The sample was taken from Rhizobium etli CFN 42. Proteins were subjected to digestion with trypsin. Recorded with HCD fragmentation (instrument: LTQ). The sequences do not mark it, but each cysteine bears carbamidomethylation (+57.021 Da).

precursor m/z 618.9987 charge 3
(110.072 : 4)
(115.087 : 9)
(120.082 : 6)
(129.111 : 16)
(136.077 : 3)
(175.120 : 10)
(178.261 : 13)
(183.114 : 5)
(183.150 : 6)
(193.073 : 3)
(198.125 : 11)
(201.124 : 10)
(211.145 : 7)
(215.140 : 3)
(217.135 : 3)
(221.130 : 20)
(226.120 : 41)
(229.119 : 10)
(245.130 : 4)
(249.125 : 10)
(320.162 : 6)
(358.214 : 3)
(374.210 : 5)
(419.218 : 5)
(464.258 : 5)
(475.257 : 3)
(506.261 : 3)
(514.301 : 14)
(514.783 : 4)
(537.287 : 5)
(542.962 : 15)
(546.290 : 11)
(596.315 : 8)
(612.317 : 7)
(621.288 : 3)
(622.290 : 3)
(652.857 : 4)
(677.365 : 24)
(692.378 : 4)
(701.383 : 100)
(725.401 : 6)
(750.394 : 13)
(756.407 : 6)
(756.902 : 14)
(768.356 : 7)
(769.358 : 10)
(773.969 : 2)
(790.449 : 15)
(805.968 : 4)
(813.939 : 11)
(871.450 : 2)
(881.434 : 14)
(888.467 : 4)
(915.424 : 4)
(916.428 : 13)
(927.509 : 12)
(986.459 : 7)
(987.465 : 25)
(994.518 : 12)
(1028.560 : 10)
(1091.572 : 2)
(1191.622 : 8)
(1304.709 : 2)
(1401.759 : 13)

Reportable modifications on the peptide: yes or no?
No, there is none to report.

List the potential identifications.
IDPQPLYTHIYPLER
Conf.: secure

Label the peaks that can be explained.
  110.072 immonium H
  136.077 immonium Y
  175.120 y1
  183.150 internal PL-CO
  198.125 internal PQ-CO
  201.124 a2
  211.145 internal PL
  226.120 internal PQ
  229.119 b2
  374.210 internal PLY
  464.258 y7²⁺
  475.257 internal PLYT
  514.301 y4
  514.783 y8²⁺
  542.962 y13³⁺
  596.315 y9²⁺
  612.317 internal PLYTH
  652.857 y10²⁺
  677.365 y5
  692.378 y11-H2O²⁺
  701.383 y11²⁺
  725.401 internal PLYTHI
  756.407 y12-H2O²⁺
  756.902 y12-NH3²⁺
  790.449 y6
  813.939 y13²⁺
  871.450 y14²⁺
  927.509 y7
  1028.560 y8
  1191.622 y9
  1304.709 y10
  1401.759 y11
Likely also present: TFAFFDTTER [z=2] - b2 249.125, b3 320.162, y4 506.261, y5 621.288, y6 768.356, y7 915.424, y8 986.459